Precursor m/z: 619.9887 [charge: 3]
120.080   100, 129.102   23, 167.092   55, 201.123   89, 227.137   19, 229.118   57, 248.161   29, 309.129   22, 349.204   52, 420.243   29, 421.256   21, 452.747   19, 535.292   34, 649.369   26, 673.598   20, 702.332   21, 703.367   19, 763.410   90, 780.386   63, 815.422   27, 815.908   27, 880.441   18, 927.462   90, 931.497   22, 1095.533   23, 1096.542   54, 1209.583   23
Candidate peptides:
1. VELLH(+57.02)NPAFC(+57.02)SLATTK [fairly confident, 90%]
Chemical formula: C82H132N22O25S
Theoretical neutral mass: 1856.9455 Da
Mass error: -0.6 ppm
Matched intensity: 75%
Cleavages seen: 9 of 15
From protein: Complement C3 (C3, P01024)
Position in protein: 864-879
Taxon: Homo sapiens
Precursor neutral mass: 1856.944 Da
Order not shown by the fragments: V1-E2, P7-A8, C10-L12, T15-K16
Matched peaks: 248.161 is y2 +TK | 349.204 is y3 +T | 420.243 is y4 +A | 780.386 is y7 +C(+57.02)SL | 927.462 is y8 +F | 1095.533 is y10 +PA | 1209.583 is y11 +N | 702.332 is y12++ +H(+57.02) | 815.422 is y14++ +LL | 229.118 is b2 +VE | 649.369 is b5 +LLH(+57.02) | 763.410 is b6 +N | 931.497 is b8 +PA | 129.102 is y1-H2O | 201.123 is a2 | 309.129 is int H(+57.02)N | 421.256 is int LLH(+57.02) | 120.080 is Imm-F

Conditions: The sample was prepared from Homo sapiens. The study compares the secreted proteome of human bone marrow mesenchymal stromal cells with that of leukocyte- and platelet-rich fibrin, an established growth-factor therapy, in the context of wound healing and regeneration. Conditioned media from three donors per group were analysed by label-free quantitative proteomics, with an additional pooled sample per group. Conditions of this sample: material: L-PRF conditioned medium; extract: conditioned medium, 3 kDa ultrafiltration. Peptides were generated by digestion with trypsin. Acquisition: HCD on LTQ Orbitrap Elite.